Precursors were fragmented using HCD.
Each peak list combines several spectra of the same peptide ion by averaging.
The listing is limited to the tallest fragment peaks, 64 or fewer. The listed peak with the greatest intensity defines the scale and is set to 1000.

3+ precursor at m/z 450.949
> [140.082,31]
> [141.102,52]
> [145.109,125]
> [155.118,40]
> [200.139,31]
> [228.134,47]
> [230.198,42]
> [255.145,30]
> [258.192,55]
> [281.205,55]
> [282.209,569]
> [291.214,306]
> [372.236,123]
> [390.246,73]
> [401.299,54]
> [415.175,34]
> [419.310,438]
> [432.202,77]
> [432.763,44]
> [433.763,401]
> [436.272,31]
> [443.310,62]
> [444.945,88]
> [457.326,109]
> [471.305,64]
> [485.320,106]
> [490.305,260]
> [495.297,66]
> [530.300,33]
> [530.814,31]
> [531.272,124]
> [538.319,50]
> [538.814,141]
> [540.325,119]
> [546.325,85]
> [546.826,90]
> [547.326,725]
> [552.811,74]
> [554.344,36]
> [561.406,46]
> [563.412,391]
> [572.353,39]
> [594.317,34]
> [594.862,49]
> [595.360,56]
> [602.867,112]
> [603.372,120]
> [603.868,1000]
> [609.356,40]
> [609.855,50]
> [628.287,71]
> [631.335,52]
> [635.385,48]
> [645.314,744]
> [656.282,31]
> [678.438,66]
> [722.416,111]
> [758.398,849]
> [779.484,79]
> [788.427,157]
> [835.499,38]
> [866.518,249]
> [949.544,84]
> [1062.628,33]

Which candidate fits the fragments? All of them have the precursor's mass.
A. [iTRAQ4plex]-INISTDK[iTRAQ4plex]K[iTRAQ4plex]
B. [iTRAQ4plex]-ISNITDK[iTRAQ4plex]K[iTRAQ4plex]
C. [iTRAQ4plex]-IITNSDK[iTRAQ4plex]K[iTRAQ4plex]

A, which is [iTRAQ4plex]-INISTDK[iTRAQ4plex]K[iTRAQ4plex].

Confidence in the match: 99%
Labelled peaks: 145.11 [cleaved tag], 200.14 [NI-CO internal], 228.13 [NI internal], 230.20 [a1], 258.19 [b1], 282.21 [y2++], 291.21 [y1], 372.24 [b2], 390.25 [y4++], 433.76 [y5++], 444.95 [prec-H2O+++], 457.33 [a3], 485.32 [b3], 490.31 [y6++], 530.81 [b7++], 538.32 [y7-H2O++], 538.81 [y7-NH3++], 547.33 [y7++], 554.34 [b4-H2O], 563.41 [y2], 572.35 [b4], 678.44 [y3], 779.48 [y4], 788.43 [b6], 866.52 [y5]